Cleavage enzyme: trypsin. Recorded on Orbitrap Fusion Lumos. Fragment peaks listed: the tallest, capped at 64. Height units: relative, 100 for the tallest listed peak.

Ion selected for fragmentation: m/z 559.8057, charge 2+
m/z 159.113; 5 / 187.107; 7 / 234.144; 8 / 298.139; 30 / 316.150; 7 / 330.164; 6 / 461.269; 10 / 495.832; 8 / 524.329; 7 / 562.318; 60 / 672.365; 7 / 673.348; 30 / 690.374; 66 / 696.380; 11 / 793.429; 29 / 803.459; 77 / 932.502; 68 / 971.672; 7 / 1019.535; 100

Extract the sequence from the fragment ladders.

The precursor m/z of 559.8057 at charge 2+ translates to a neutral mass of 1117.597 Da.

y ladder from the C-terminus, baseline water + proton = 19.018:
y2 234.144: +215.126 = a mass that would fit K + S
y4 461.269: +227.125 = a mass that would fit A + R, or L/I + N, or Q + V
y5 562.318: +101.049 = T
y6 690.374: +128.056 = Q
y7 803.459: +113.085 = L/I
y8 932.502: +129.043 = E
y9 1019.535: +87.033 = S
From the last y ion to the intact peptide (MH+): 99.07 = V

b-ion series, N-terminus onward, starting at 1.007 (a proton):
b2 187.107: +186.100 = a mass that would fit S + V
b3 316.150: +129.043 = E

Together the steps give VSELQT[227.125][215.126], with each open stretch written as its mass. Mass does not tell L from I, so L stands for either.

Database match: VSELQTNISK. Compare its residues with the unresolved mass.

NI weighs 227.127, for the gap of 227.125.
SK weighs 215.127, for the gap of 215.126.
The peptide's calculated mass is 1117.598 Da.

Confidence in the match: high
Ion assignments: 159.11 (a2); 187.11 (b2); 234.14 (y2); 298.14 (b3-H2O); 316.15 (b3); 330.16 (int SEL); 461.27 (y4); 562.32 (y5); 672.37 (y6-H2O); 673.35 (y6-NH3); 690.37 (y6); 803.46 (y7); 932.50 (y8); 1019.54 (y9)